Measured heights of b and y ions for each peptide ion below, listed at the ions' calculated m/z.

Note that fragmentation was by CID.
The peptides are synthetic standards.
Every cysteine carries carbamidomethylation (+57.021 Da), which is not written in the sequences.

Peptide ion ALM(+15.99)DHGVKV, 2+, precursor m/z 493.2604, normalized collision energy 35
[185.128,10%] = b2
[246.181,24%] = y2
[345.250,2%] = y3
[370.673,2%] = b7^2
[401.200,40%] = y7^2
[402.271,19%] = y4
[434.721,62%] = b8^2
[447.191,12%] = b4
[457.742,21%] = y8^2
[539.330,21%] = y5
[584.250,10%] = b5
[641.271,5%] = b6
[654.357,17%] = y6
[740.340,100%] = b7
[801.392,29%] = y7
[868.435,7%] = b8

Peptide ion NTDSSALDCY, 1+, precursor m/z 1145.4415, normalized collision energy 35
[331.125,2%] = b3
[342.112,9%] = y2
[418.157,6%] = b4
[457.139,11%] = y3
[505.189,8%] = b5
[570.223,29%] = y4
[576.226,31%] = b6
[641.260,38%] = y5
[689.310,63%] = b7
[728.292,28%] = y6
[804.337,100%] = b8
[815.324,33%] = y7
[930.351,25%] = y8
[964.368,100%] = b9
[1031.399,15%] = y9

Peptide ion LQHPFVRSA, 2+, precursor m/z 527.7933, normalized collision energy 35
[216.632,3%] = y4^2
[242.150,5%] = b2
[333.188,4%] = y3
[338.692,7%] = y6^2
[361.703,7%] = b6^2
[379.209,21%] = b3
[407.222,39%] = y7^2
[432.257,4%] = y4
[439.753,8%] = b7^2
[471.251,5%] = y8^2
[476.262,3%] = b4
[483.269,100%] = b8^2
[579.325,5%] = y5
[623.330,2%] = b5
[676.378,34%] = y6
[722.398,5%] = b6
[813.437,15%] = y7

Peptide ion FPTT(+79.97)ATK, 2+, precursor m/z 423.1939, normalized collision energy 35
[147.113,6%] = y1
[245.128,24%] = b2
[248.160,11%] = y2
[250.609,1%] = y4^2
[301.133,3%] = y5^2
[319.198,4%] = y3
[346.176,3%] = b3
[349.660,100%] = y6^2
[500.212,2%] = y4
[527.190,2%] = b4
[598.227,3%] = b5
[601.259,22%] = y5
[698.312,35%] = y6
[699.275,10%] = b6

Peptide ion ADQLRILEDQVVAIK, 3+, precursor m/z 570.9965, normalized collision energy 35
[187.071,8%] = b2
[215.655,1%] = y4^2
[260.197,9%] = y2
[329.218,3%] = y6^2
[349.203,6%] = b6^2
[428.214,8%] = b4
[430.302,68%] = y4
[470.267,53%] = b8^2
[507.795,17%] = y9^2
[527.780,12%] = b9^2
[529.371,71%] = y5
[584.315,31%] = b5
[591.809,24%] = b10^2
[641.344,77%] = b11^2
[642.388,41%] = y11^2
[657.429,26%] = y6
[690.878,42%] = b12^2
[697.399,42%] = b6
[698.930,60%] = y12^2
[726.396,42%] = b13^2
[762.959,64%] = y13^2
[772.456,68%] = y7
[782.938,47%] = b14^2
[810.483,31%] = b7
[820.473,19%] = y14^2
[901.499,100%] = y8
[939.526,18%] = b8
[1014.583,7%] = y9
[1054.553,4%] = b9
[1127.667,2%] = y10
[1182.611,3%] = b10